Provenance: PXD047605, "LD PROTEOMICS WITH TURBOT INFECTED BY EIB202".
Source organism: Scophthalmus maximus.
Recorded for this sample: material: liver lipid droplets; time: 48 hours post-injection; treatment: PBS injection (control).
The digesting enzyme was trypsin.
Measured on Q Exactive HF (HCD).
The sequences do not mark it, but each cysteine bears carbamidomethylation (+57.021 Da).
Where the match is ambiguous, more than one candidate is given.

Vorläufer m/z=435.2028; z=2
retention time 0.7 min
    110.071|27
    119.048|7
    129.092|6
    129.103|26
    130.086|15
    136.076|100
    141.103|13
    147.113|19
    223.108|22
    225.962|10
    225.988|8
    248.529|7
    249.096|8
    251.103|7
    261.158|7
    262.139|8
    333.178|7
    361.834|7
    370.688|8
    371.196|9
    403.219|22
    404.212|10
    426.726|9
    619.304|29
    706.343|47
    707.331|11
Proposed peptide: YSSQAADK
Confidence: 99%
Elemental formula: C36H56N10O15 | Calculated mass: 868.3927 Da | Mass error: -1.9 ppm | Bonds covered: 6 of 7 | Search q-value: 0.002 | Measured neutral mass: 868.391 Da | Termini: one end was not made by the enzyme
Fragment ions:
    110.071|27 (?)
    119.048|7 (?)
    129.092|6 (?)
    129.103|26 (y1-H2O+)
    130.086|15 (y1-NH3+)
    136.076|100 (immonium Y)
    141.103|13 (?)
    147.113|19 (y1+)
    223.108|22 (a2+)
    225.962|10 (?)
    225.988|8 (?)
    248.529|7 (?)
    249.096|8 (?)
    251.103|7 (b2+)
    261.158|7 (?)
    262.139|8 (y2+)
    333.178|7 (y3+)
    361.834|7 (?)
    370.688|8 (?)
    371.196|9 (?)
    403.219|22 (?)
    404.212|10 (y4+)
    426.726|9 (?)
    619.304|29 (y6+)
    706.343|47 (y7+)
    707.331|11 (?)